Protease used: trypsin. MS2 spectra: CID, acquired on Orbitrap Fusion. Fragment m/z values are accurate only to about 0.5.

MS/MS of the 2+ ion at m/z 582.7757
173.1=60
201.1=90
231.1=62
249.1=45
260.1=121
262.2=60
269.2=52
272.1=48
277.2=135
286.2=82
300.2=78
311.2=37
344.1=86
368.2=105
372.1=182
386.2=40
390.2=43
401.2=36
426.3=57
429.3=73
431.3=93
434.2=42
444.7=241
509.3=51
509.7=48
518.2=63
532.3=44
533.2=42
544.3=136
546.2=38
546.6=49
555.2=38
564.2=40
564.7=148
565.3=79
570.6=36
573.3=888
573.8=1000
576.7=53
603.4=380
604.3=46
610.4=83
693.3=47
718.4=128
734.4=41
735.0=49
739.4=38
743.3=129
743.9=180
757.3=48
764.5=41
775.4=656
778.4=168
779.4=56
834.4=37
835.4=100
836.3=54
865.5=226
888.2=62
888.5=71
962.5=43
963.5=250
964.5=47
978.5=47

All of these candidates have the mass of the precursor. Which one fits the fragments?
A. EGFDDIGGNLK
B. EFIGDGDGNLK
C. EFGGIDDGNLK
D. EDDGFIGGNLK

(B)
The counts of b and y ions that match are 6 for A, 12 for B, 8 for C and 5 for D.

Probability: 99%
Identified fragments: 260.1 is y2 +LK; 431.3 is y4 +GN; 603.4 is y6 +GD; 718.4 is y7 +D; 775.4 is y8 +G; 888.5 is y9 +I; 444.7 is y9²⁺; 277.2 is b2 +EF; 390.2 is b3 +I; 734.4 is b7; 757.3 is y8-H2O; 372.1 is b3-H2O; 429.3 is b4-H2O; 544.3 is b5-H2O; 249.1 is a2; 573.8 is precursor-H2O²⁺; 604.3 is y6 13C